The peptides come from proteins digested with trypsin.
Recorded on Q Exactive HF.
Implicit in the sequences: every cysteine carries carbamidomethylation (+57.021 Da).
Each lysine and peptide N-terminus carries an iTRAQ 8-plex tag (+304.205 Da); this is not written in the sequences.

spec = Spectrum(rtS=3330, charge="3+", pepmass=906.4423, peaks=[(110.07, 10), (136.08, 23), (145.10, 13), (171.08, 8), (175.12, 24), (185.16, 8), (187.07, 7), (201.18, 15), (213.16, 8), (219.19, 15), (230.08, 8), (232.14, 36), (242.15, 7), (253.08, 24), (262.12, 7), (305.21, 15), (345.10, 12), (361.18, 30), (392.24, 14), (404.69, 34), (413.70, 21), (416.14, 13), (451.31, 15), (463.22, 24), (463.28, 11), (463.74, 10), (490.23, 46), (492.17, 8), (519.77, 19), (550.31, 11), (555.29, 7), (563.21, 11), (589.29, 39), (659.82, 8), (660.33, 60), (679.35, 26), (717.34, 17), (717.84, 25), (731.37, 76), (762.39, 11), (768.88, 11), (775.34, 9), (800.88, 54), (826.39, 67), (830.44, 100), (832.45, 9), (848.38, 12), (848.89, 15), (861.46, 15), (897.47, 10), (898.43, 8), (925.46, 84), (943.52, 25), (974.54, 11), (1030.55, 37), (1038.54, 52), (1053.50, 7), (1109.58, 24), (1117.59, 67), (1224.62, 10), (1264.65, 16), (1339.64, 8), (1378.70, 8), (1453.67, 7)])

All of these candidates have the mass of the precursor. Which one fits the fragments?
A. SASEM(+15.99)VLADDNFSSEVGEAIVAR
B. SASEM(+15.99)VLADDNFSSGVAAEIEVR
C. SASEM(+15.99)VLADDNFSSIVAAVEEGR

The answer is C. The counts of b and y ions that match are 17 for A, 17 for B and 24 for C.

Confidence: very high, 99%
Annotated peaks: y1 at 175.12, internal-VL-CO at 185.16, internal-AD at 187.07, internal-VL at 213.16, internal-DN at 230.08, y2 at 232.14, internal-VAA at 242.15, internal-NF at 262.12, internal-DDN at 345.10, y3 at 361.18, b1 at 392.24, internal-ADDN at 416.14, b2 at 463.28, y4 at 490.23, b3 at 550.31, y5 at 589.29, y6 at 660.33, b4 at 679.35, y7 at 731.37, b5-CH4SO at 762.39, b5 at 826.39, y8 at 830.44, b6-CH4SO at 861.46, b6 at 925.46, y9 at 943.52, b7-CH4SO at 974.54, y10 at 1030.55, b7 at 1038.54, b8 at 1109.58, y11 at 1117.59, b9 at 1224.62, y12 at 1264.65, b10 at 1339.64, y13 at 1378.70, b11 at 1453.67